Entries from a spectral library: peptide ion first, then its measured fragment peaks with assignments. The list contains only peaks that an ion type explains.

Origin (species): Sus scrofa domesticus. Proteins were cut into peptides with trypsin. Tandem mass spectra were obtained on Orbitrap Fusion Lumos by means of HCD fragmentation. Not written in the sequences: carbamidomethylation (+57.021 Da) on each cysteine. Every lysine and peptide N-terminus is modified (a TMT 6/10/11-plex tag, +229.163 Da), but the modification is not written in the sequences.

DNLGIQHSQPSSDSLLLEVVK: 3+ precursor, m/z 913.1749
110.071 (41.0) "imm. H"
230.170 (100.0) "whole tag"
345.197 (7.5) "b1"
376.276 (54.4) "y1"
387.151 (10.6) "internal PSSD"
459.239 (14.1) "b2"
474.183 (7.1) "internal PSSDS"
475.344 (27.6) "y2"
504.278 (8.3) "b7++"
538.787 (13.0) "b8-H2O++"
544.329 (13.0) "a3"
547.794 (7.0) "b8++"
572.324 (15.2) "b3"
574.412 (17.5) "y3"
602.816 (10.5) "b9-H2O++"
611.822 (6.8) "b9++"
629.345 (69.8) "b4"
703.454 (18.6) "y4"
742.429 (46.5) "b5"
816.538 (17.6) "y5"
870.487 (69.0) "b6"
929.622 (7.1) "y6"
1007.546 (8.2) "b7"
Assignment confidence: confident